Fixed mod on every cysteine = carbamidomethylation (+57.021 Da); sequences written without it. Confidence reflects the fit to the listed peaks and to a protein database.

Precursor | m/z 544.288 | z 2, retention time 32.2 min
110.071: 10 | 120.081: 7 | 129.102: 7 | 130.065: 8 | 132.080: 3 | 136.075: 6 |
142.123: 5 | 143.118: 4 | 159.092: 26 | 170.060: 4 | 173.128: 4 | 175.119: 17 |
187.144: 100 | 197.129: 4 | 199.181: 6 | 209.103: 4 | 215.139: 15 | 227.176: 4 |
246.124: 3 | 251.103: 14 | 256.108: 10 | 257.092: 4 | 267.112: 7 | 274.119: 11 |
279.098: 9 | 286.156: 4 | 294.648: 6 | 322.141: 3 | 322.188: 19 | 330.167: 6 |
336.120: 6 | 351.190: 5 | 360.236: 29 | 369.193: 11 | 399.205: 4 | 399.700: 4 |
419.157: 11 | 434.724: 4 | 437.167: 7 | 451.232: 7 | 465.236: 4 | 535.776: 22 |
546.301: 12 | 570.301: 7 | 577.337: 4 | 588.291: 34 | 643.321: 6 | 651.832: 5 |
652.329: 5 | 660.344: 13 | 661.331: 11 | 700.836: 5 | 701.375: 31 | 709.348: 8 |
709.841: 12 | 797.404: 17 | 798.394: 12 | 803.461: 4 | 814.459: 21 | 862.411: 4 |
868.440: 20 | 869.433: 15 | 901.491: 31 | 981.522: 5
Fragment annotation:
175.119: y1 +R
322.188: y2 +F
451.232: y3 +E
588.291: y4 +H
294.648: y4 2+
701.375: y5 +I
351.190: y5 2+
814.459: y6 +I
901.491: y7 +S
274.119: b2 +WS
256.108: b2-H2O
369.193: b3-H2O
246.124: a2
535.776: p-NH3 2+
110.071: H immonium
120.081: F immonium
159.092: W immonium
ID: WSIIHEFR
Confidence: 0.99
PTMs: none
Theoretical neutral mass: 1086.5611 Da
Intensity explained: 37%
Backbone bonds with an ion: 7 of 7
Source protein: Thioesterase-like protein (Fjoh_2629, A5FGK9)
Protein positions: 90-97
Organism: Flavobacterium johnsoniae

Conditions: This sample is of Flavobacterium johnsoniae UW101 origin. Experimental condition: strain: UW101; extract: SDS-PAGE gel bands, trypsin digest. The peptides come from proteins digested with trypsin. Data acquired on Orbitrap Fusion Lumos.